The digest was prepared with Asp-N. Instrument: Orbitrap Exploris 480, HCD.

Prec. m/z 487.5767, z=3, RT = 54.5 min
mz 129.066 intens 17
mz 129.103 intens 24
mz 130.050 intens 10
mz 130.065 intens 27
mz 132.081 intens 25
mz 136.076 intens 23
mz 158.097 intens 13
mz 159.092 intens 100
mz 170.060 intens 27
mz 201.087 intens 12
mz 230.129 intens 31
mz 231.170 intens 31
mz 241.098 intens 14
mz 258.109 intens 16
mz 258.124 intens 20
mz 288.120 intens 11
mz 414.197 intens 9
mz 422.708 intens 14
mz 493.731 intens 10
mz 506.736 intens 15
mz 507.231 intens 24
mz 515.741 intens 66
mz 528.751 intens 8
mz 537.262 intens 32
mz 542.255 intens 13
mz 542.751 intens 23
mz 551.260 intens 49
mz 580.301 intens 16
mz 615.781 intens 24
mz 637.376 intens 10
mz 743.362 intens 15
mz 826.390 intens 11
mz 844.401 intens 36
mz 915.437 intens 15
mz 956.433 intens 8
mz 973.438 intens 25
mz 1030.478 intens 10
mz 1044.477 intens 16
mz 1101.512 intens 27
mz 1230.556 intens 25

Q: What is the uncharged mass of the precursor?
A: Taking the proton mass 1.00728 off the m/z and then multiplying by 3 gives 1459.708 Da.

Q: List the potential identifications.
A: WAKGHYTEGAELV
Confidence: 99%
Could also be: none in contention

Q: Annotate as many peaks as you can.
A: 129.066 (internal-GA); 136.076 (Imm-Y); 159.092 (Imm-W); 201.087 (internal-AE); 230.129 (a2); 231.170 (y2); 258.109 (internal-EGA); 258.124 (b2); 288.120 (internal-TEG); 414.197 (b7-17(2+)); 422.708 (b7(2+)); 506.736 (b9-18(2+)); 507.231 (b9-17(2+)); 515.741 (b9(2+)); 542.255 (b10-18(2+)); 542.751 (b10-17(2+)); 551.260 (b10(2+)); 580.301 (b5); 615.781 (b11(2+)); 743.362 (b6); 956.433 (b8-17); 1030.478 (b9); 1101.512 (b10); 1230.556 (b11)

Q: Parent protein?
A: Tubulin beta chain (LOC113494447, A0A7E5VJS6), residues 107 to 119; the same sequence is also encoded elsewhere (other genes: 7).

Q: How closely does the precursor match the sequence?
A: Theoretical m/z = 487.5771, thus error = -0.9 ppm.

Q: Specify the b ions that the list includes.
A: b2, b5, b6, b7, b9, b10 and b11.

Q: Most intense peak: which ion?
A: m/z 159.092 is labelled Imm-W, which refers to the immonium ion of tryptophan.